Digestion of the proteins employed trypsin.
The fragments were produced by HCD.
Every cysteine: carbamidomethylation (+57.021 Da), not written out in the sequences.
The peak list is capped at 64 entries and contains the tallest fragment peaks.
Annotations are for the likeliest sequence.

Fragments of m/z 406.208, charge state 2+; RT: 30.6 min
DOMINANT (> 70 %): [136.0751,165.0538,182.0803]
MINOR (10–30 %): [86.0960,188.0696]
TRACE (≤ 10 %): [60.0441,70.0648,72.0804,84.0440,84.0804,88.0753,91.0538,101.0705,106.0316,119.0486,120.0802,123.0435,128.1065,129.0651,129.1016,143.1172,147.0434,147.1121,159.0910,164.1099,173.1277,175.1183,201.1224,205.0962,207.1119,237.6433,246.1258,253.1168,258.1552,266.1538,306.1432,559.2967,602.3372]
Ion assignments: 70.0648 imm. P | 101.0705 internal GA-CO | 120.0802 imm. F | 129.0651 internal GA | 136.0751 imm. Y | 182.0803 y1 | 205.0962 internal FG | 253.1168 y2 | 258.1552 b2 | 559.2967 b5
Putative IDs:
1. RTPFGAY - fair
Observed mass: 810.401 Da